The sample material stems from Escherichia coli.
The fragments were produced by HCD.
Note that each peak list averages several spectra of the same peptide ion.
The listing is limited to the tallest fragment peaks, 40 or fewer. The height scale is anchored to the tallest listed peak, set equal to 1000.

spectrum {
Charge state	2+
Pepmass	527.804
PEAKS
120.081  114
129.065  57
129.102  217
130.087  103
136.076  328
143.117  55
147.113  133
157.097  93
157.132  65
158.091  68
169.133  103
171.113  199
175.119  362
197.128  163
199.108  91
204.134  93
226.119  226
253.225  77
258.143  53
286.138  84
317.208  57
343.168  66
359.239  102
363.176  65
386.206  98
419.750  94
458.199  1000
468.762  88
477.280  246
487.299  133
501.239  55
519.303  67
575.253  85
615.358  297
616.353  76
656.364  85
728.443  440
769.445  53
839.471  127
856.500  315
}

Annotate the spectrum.
y1 175.119, y3 359.239, y4 487.299, y5 615.358, y6 728.443, y7 856.500, y8^2 477.280, b2 199.108, y1-NH3 158.091, y7-NH3 839.471, a2 171.113, int PQ 226.119, y5 M+1 616.353

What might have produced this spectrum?
TPQLQQAIR [99%]